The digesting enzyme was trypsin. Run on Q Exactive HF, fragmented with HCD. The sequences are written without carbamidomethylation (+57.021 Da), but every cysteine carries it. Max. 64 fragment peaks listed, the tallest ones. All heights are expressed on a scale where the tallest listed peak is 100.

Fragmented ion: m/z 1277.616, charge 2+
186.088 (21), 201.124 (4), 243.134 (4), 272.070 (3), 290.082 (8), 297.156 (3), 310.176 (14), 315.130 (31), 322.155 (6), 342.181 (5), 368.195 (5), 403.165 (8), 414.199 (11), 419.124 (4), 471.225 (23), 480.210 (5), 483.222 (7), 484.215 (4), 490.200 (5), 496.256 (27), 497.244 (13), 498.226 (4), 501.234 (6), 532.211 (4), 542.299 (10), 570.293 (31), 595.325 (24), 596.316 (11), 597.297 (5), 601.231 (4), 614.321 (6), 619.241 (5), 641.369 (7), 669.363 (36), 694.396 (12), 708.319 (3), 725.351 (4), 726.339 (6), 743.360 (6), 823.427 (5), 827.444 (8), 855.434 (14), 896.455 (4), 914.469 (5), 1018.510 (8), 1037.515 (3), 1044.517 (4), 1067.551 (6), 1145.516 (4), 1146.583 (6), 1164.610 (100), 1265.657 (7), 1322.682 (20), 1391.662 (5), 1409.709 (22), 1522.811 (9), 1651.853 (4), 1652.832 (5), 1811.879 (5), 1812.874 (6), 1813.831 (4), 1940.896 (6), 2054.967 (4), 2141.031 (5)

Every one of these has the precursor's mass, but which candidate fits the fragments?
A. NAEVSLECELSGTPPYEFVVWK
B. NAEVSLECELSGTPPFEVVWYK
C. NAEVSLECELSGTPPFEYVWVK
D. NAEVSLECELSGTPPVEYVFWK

Which one? B, NAEVSLECELSGTPPFEVVWYK.

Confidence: confident
Fragment matches: 186.088 -> b2, 201.124 -> internal-SL, 243.134 -> internal-LE, 272.070 -> internal-EC-H2O, 290.082 -> internal-EC, 310.176 -> y2, 315.130 -> b3, 342.181 -> internal-PPF, 403.165 -> internal-LEC, 414.199 -> b4, 419.124 -> internal-ECE, 471.225 -> internal-PPFE, 483.222 -> b5-H2O, 490.200 -> internal-SLEC, 496.256 -> y3, 501.234 -> b5, 532.211 -> internal-LECE, 570.293 -> internal-PPFEV, 595.325 -> y4, 614.321 -> b6, 669.363 -> internal-PPFEVV, 694.396 -> y5, 725.351 -> b7-H2O, 726.339 -> b7-NH3, 743.360 -> b7, 823.427 -> y6, 1067.551 -> y8, 1145.516 -> b10, 1164.610 -> y9, 1265.657 -> y10, 1322.682 -> y11, 1409.709 -> y12, 1522.811 -> y13, 1651.853 -> y14, 1811.879 -> y15, 1812.874 -> y15+i, 1940.896 -> y16, 2141.031 -> y18